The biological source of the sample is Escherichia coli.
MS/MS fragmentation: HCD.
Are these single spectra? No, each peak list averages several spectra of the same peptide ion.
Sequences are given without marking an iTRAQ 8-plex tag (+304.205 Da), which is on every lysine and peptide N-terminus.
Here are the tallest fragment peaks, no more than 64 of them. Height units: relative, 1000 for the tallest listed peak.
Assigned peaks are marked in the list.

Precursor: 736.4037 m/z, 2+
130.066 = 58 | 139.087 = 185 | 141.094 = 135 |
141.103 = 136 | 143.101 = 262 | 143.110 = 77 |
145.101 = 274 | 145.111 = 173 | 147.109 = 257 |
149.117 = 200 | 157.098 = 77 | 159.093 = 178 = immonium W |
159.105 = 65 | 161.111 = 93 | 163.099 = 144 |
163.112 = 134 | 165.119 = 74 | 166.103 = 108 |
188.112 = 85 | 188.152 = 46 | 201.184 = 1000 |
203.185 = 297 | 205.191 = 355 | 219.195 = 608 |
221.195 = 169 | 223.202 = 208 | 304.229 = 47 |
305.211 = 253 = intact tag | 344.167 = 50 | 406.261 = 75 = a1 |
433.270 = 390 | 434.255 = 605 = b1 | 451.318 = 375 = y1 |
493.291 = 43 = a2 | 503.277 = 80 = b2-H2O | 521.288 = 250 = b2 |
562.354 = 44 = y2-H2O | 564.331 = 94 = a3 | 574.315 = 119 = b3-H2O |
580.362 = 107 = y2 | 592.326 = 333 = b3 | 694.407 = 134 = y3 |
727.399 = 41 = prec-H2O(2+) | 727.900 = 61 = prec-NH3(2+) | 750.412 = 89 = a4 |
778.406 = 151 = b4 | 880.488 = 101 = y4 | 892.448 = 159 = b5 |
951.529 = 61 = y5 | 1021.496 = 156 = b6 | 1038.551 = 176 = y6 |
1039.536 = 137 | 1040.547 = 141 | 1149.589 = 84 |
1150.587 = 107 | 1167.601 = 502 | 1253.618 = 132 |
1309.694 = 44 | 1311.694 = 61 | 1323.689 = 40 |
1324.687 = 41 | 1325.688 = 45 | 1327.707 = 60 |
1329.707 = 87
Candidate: ESAWNEK - confident
Modifications: only the fixed ones
Chemical formula: C51[13C]14H102N16[15N]2O20
Source protein: Transketolase 1 (tktA, P27302)
Order taken from the database: none